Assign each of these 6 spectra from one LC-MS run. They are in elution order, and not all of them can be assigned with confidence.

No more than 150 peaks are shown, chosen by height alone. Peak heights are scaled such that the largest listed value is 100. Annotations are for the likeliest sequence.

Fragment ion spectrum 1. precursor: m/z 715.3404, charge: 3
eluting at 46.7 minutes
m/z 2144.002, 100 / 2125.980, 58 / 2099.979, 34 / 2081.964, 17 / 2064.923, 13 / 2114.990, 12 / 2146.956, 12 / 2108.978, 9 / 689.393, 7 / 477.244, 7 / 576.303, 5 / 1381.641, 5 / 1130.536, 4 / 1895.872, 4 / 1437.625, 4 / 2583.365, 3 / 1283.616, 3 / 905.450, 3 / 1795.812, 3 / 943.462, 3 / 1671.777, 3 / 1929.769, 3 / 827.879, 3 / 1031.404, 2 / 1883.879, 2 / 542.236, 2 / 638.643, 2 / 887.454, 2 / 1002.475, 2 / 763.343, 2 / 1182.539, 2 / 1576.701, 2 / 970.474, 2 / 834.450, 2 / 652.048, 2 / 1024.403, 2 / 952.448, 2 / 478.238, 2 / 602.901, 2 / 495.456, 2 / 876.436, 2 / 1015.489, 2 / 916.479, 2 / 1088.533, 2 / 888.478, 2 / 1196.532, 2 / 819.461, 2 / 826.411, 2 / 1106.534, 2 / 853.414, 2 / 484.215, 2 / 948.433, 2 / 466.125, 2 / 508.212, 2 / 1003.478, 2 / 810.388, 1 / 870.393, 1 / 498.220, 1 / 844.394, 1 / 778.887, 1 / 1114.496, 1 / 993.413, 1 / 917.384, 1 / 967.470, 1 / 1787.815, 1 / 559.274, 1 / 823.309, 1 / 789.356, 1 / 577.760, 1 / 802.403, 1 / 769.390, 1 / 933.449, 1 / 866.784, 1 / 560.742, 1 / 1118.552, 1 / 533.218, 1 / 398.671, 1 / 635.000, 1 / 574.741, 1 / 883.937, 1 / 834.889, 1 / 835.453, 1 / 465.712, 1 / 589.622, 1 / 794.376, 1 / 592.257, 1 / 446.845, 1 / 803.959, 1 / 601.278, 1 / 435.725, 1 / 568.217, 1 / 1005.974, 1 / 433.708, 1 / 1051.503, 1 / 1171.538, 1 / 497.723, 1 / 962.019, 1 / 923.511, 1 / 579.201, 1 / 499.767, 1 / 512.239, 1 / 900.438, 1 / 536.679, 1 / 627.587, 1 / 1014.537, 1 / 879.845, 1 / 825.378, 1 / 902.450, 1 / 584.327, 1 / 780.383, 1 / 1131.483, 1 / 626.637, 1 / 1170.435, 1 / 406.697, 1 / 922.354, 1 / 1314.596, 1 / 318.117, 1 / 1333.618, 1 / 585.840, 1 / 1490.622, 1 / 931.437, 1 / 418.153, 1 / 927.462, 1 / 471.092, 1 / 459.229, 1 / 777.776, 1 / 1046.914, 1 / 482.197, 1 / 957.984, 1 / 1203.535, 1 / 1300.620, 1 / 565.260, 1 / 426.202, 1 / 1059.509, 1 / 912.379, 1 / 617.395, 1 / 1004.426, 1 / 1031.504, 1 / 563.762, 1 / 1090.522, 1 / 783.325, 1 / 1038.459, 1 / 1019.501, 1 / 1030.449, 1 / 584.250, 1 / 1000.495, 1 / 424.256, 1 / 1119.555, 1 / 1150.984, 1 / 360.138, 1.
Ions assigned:
477.24 → y4
576.30 → y5
689.39 → y6
601.28 → y11++
1300.62 → y12
1671.78 → y15
360.14 → b3
844.39 → b7
943.46 → b8
1795.81 → b16
459.23 → y4-H2O
559.27 → y5-NH3
825.38 → y7-NH3
912.38 → y8-NH3
592.26 → y11-H2O++
827.88 → y15-NH3++
883.94 → y16-H2O++
1895.87 → y17-H2O
948.43 → y17-H2O++
1437.63 → b13-H2O
Suggested sequence: TEELNKEVASNSELVQSSR with an aluminium ion in place of three protons (+23.958 Da) (unlocalised) [about even]

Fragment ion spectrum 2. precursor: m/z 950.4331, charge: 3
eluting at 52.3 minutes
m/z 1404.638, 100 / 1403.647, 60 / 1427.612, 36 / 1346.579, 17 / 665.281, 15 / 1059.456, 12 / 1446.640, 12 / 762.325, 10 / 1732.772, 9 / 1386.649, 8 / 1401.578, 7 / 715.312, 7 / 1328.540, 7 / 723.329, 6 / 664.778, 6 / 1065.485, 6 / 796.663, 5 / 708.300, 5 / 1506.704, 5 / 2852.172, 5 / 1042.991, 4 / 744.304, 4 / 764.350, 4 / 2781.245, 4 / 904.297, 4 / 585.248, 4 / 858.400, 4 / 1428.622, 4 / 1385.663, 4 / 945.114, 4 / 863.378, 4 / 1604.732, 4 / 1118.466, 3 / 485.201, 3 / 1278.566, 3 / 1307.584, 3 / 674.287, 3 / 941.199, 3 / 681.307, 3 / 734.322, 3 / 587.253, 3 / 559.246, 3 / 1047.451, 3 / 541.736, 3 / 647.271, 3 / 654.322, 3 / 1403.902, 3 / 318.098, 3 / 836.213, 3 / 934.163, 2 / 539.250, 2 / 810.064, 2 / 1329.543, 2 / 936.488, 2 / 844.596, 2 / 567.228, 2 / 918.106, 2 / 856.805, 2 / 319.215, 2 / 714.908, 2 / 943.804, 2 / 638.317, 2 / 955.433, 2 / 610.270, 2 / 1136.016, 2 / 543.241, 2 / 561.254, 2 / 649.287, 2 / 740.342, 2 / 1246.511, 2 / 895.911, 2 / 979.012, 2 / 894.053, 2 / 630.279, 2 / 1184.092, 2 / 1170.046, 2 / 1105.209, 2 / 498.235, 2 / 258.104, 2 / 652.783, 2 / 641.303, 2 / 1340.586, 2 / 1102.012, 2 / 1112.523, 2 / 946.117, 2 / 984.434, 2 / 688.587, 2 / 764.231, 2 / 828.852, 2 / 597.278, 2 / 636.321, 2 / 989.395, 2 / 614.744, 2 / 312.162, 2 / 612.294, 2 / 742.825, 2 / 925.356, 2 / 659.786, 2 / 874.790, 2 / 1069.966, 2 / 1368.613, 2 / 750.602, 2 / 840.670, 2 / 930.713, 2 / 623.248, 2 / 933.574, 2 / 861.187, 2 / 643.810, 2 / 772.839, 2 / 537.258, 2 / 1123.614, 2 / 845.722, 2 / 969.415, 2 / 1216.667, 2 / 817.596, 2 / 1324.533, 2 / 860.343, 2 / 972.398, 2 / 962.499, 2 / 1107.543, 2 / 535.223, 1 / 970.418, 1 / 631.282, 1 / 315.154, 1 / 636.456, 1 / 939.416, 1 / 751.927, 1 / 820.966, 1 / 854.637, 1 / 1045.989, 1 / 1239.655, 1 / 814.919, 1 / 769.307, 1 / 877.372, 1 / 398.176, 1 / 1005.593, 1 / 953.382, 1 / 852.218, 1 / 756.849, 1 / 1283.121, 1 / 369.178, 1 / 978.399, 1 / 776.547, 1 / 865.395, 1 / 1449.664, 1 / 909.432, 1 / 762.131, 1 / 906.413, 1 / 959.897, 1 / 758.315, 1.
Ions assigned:
764.35 → y8
865.40 → y9
1065.49 → y11
597.28 → y12++
1307.58 → y14
1404.64 → y15
1604.73 → y17
895.91 → y19++
561.25 → b4
762.33 → b6
1059.46 → b9
1346.58 → b12
1386.65 → y15-H2O
858.40 → y18-H2O++
1136.02 → y24-H2O++
543.24 → b4-H2O
630.28 → b5-H2O
744.30 → b6-H2O
1328.54 → b12-H2O
1427.61 → b13-H2O
585.25 → internal PEAGET
631.28 → b5-H2O 13C
1329.54 → b12-H2O 13C
1428.62 → b13-H2O 13C
Suggested sequence: WM[Oxidation]QVSNPEAGETVPGGQAQ[Deamidated]TGASTESGR [about even]; or WM[Oxidation]QVSNPEAGETVPGGQAQTGASTESGR[Deamidated] [less likely]; or W[Oxidation]MQVSNPEAGETVPGGQAQ[Deamidated]TGASTESGR [less likely]
The peaks do not settle the modification site.

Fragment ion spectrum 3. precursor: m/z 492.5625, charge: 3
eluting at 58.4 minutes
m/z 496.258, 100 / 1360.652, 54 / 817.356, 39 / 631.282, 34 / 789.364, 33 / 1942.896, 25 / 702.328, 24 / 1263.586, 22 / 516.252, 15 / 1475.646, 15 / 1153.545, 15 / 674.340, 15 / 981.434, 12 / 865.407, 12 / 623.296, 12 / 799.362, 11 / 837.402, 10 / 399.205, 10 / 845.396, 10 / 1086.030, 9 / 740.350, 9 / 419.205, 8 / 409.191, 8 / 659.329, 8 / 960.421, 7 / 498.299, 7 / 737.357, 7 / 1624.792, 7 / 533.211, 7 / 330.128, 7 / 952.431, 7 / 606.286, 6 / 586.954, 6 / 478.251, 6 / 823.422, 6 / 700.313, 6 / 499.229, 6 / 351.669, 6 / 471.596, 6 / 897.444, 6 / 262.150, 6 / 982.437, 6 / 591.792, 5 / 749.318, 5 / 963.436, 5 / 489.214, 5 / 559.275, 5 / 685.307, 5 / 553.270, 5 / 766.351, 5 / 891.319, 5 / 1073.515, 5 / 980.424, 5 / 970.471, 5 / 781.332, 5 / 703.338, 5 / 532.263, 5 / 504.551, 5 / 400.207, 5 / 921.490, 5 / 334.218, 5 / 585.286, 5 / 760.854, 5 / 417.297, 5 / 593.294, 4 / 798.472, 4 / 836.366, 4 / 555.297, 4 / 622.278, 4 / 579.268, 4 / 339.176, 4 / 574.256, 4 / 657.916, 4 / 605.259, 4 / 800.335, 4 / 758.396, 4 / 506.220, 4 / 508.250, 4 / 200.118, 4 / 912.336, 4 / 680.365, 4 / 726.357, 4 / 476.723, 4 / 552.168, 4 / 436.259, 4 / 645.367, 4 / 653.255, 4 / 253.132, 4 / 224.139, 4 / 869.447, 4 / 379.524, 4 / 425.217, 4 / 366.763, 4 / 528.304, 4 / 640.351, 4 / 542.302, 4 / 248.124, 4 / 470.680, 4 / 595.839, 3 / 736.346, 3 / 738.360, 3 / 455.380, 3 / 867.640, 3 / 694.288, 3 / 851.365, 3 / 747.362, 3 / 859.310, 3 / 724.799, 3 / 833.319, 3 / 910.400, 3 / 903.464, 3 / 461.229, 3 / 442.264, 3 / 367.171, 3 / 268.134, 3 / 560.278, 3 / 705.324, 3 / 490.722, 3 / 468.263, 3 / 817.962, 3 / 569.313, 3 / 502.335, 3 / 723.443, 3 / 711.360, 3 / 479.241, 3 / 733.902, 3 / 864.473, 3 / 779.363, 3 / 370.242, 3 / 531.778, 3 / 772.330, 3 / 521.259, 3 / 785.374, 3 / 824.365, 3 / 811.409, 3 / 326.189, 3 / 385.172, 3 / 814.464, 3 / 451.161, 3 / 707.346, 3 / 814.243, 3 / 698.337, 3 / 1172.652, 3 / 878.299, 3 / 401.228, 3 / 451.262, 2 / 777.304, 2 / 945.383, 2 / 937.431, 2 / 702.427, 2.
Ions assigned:
262.15 → y2
399.21 → y3
496.26 → y4
659.33 → y5
845.40 → y6
960.42 → y7
1263.59 → y9
1360.65 → y10
516.25 → b4
631.28 → b5
817.36 → b6
409.19 → b6++
980.42 → b7
490.72 → b7++
478.25 → y4-H2O
479.24 → y4-NH3
623.30 → y9-H2O++
499.23 → b4-NH3
799.36 → b6-H2O
800.34 → b6-NH3
789.36 → a6
401.23 → internal PFR
702.33 → internal PFRDW
400.21 → y3 13C
Suggested sequence: DPFRDWYPHSR [almost certain]
Precursor error: -5.8 ppm; Termini: one end was not made by the enzyme

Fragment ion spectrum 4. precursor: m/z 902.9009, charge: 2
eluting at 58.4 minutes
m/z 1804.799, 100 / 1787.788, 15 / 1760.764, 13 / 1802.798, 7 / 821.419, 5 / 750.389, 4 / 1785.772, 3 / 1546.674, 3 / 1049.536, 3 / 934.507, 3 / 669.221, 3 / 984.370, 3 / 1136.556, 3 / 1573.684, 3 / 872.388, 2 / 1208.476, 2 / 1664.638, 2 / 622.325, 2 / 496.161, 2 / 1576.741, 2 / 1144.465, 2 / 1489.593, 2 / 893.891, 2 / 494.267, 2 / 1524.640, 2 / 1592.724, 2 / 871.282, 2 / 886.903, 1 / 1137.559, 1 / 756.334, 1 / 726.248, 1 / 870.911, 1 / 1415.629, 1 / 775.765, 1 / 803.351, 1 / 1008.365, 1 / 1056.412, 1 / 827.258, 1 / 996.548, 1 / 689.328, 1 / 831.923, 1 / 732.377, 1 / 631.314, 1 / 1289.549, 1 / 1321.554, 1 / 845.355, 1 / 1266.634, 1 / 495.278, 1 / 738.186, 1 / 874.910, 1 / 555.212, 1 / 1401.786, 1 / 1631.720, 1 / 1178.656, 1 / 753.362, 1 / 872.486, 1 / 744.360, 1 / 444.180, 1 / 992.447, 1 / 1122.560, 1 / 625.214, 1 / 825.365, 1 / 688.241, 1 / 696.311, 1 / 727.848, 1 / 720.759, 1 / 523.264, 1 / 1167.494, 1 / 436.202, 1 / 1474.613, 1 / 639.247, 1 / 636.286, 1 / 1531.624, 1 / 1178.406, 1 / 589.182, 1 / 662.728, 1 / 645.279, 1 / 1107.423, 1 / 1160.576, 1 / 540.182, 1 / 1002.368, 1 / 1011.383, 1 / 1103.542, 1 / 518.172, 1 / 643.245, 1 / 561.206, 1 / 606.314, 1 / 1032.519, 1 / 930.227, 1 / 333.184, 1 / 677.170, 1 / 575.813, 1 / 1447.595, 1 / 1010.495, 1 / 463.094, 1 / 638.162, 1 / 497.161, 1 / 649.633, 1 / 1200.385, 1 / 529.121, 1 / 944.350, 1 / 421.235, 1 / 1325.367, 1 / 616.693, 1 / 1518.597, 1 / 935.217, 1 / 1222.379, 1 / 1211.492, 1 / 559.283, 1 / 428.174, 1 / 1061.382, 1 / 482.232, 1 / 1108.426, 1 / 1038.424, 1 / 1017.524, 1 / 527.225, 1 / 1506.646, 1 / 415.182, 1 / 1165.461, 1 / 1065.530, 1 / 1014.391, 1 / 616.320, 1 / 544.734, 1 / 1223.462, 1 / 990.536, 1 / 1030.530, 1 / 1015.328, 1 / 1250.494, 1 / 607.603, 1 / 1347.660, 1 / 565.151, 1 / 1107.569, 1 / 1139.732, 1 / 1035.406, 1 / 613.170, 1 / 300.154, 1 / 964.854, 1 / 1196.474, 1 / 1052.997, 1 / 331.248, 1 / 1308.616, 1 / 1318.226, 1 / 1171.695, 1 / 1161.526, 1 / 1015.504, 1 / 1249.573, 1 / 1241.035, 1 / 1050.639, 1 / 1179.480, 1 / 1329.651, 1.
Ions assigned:
494.27 → y4
622.33 → y5
750.39 → y6
821.42 → y7
934.51 → y8
1049.54 → y9
1136.56 → y10
1289.55 → y11
645.28 → y11++
669.22 → b6
871.28 → b8
984.37 → b9
1531.62 → b14
1032.52 → y9-NH3
636.29 → y11-H2O++
1573.68 → y14-NH3
1165.46 → b11-H2O
893.89 → precursor-H2O++
1137.56 → y10 13C
Suggested sequence: VDATEESDLAQQYGVR, carrying an aluminium ion in place of three protons (+23.958 Da) at an undetermined site [about even]

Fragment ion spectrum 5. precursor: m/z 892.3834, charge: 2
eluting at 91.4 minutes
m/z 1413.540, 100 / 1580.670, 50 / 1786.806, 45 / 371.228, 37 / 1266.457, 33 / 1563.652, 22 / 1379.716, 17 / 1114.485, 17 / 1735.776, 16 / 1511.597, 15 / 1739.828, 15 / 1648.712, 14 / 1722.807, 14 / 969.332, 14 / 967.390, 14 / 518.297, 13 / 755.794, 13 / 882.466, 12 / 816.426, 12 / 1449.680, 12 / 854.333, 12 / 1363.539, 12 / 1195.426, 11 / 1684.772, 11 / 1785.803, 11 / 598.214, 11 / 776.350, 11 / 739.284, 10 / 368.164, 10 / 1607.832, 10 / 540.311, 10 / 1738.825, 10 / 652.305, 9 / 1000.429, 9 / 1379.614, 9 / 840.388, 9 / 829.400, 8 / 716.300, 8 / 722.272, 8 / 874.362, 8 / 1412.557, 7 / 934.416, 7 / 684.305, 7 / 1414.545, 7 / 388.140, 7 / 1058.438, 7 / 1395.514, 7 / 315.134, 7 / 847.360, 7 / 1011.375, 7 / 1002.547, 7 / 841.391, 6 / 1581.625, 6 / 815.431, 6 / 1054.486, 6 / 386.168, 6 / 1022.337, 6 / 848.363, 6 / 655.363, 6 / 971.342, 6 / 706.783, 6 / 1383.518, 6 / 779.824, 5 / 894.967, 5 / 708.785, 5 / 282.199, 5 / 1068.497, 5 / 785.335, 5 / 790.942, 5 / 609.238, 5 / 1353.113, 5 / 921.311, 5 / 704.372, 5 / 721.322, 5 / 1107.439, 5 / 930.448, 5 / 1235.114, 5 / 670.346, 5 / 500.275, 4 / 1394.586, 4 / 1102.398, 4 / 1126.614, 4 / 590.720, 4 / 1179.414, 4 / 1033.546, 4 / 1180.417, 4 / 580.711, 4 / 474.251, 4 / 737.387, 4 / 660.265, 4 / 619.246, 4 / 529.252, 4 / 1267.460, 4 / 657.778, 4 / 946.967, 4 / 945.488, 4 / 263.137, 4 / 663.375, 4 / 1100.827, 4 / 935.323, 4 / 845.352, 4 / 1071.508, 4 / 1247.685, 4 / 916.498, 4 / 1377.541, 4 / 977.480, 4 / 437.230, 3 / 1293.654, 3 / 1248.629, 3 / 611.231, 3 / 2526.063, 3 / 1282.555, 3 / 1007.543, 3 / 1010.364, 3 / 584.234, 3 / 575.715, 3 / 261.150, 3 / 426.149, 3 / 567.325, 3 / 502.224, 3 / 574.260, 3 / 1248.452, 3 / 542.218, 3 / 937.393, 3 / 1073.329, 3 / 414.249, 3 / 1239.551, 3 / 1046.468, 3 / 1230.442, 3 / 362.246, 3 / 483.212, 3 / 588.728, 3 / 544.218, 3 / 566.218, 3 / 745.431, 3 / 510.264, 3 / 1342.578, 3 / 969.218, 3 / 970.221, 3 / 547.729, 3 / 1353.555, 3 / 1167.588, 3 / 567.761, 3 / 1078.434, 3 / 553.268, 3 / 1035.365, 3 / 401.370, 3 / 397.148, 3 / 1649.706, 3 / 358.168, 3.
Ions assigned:
371.23 → y4
518.30 → y5
815.43 → y8
930.45 → y9
739.28 → b8
969.33 → b10
1195.43 → b12
1266.46 → b13
1413.54 → b14
1581.63 → b16
315.13 → b4-H2O
386.17 → b5-H2O
483.21 → b6-H2O
1248.45 → b13-H2O
1395.51 → b14-H2O
1267.46 → b13 13C
1414.55 → b14 13C
Suggested sequence: SSASAPDVDDPEAFPALA plus an aluminium ion in place of three protons (+23.958 Da), site not determined [about even]

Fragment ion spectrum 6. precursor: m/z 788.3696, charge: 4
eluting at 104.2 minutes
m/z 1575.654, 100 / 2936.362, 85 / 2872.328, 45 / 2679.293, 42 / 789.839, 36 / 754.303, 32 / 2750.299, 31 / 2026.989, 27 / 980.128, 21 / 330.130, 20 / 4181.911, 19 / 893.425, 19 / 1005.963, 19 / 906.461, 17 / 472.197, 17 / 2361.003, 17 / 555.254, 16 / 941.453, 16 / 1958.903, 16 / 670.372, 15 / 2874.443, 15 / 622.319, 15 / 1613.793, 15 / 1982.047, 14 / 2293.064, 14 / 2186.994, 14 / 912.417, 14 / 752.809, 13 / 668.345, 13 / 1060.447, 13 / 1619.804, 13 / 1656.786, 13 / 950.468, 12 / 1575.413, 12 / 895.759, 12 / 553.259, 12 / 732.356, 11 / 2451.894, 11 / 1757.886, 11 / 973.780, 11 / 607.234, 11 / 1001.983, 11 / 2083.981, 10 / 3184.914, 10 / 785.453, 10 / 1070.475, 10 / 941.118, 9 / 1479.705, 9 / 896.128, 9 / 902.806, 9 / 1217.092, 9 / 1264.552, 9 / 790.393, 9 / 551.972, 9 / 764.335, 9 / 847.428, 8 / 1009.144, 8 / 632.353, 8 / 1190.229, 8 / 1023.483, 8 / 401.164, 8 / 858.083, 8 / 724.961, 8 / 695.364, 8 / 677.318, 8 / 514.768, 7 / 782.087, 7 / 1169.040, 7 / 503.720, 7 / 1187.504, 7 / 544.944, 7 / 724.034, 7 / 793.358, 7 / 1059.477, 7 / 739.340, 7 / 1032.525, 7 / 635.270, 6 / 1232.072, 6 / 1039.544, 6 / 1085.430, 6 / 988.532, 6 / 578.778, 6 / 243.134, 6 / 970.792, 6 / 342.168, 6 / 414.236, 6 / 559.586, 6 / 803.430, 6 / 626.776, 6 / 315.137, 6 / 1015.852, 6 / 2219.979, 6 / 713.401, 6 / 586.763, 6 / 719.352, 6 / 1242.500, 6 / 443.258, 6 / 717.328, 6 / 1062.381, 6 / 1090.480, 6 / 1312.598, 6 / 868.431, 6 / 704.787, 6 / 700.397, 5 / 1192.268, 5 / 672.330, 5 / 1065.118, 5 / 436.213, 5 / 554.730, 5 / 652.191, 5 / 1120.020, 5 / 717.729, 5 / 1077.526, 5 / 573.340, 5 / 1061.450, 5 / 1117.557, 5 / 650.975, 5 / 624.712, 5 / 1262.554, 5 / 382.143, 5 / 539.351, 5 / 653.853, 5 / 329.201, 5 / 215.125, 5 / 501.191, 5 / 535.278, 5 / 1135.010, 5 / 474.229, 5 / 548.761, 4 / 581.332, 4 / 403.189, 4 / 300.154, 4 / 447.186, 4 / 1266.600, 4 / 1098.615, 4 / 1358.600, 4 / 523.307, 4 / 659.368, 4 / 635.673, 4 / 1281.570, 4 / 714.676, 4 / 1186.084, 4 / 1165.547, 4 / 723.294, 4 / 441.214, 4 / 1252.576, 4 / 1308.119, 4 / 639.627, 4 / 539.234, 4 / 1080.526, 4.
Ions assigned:
441.21 → y3
555.25 → y4
668.35 → y5
912.42 → y7
2679.29 → y22
2750.30 → y23
941.12 → y24+++
2936.36 → y25
330.13 → b3
401.16 → b4
472.20 → b5
635.27 → b6
1120.02 → b20++
1090.48 → b10-NH3
1169.04 → b21-NH3++
300.15 → internal DAL
414.24 → internal AKVD
941.45 → y24+++ 13C
Suggested sequence: DVDAAYMNKVELEAKVDALM[Dioxidation]DEINFM[Oxidation]K [less likely]; or DVDAAYM[Dioxidation]NKVELEAKVDALMDEINFM[Oxidation]K [less likely]
The peaks do not settle the modification site.

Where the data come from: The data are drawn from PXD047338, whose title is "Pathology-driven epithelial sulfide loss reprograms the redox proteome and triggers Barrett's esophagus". Sample: Homo sapiens. Experimental condition: material: esophageal biopsy. Protease used: trypsin. Instrument of acquisition: timsTOF Pro 2.